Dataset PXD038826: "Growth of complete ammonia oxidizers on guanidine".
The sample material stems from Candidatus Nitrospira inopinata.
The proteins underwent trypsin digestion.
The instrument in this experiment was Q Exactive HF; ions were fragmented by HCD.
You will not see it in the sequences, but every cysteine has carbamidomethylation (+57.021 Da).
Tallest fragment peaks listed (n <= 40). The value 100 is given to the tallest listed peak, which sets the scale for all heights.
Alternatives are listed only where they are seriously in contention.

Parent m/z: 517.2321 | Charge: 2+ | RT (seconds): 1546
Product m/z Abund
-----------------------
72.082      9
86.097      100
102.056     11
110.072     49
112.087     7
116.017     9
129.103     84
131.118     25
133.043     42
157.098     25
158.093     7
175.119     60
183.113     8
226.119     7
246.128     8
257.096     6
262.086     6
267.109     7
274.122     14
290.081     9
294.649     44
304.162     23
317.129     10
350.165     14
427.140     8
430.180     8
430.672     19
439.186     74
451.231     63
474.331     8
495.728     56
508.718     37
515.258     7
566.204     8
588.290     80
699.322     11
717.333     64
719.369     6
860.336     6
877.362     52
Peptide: (carb)-LCEHFER
ID confidence: probable
PTMs: carbamylation on the N-terminus
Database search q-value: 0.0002
Protein: Bacterioferritin (bfrA, A0A0S4KWQ3)
Species: Candidatus Nitrospira
Observed mass: 1032.450 Da
Residues the ladder does not order: none
Marked peaks: 175.119: y(1) +R, 304.162: y(2) +E, 451.231: y(3) +F, 588.290: y(4) +H, 294.649: y(4)^2, 717.333: y(5) +E, 877.362: y(6) +C, 439.186: y(6)^2, 157.098: b(1) +(carb)-L, 317.129: b(2) +C, 158.093: y(1)-NH3, 699.322: y(5)-H2O, 350.165: y(5)-H2O^2, 860.336: y(6)-NH3, 430.672: y(6)-NH3^2, 129.103: a(1), 508.718: parent-NH3^2, 262.086: internal-CE-CO, 267.109: internal-EH, 290.081: internal-CE, 427.140: internal-CEH, 86.097: Imm-L/I, 102.056: Imm-E, 110.072: Imm-H, 112.087: Imm-R-NH3, 133.043: Imm-C(cam)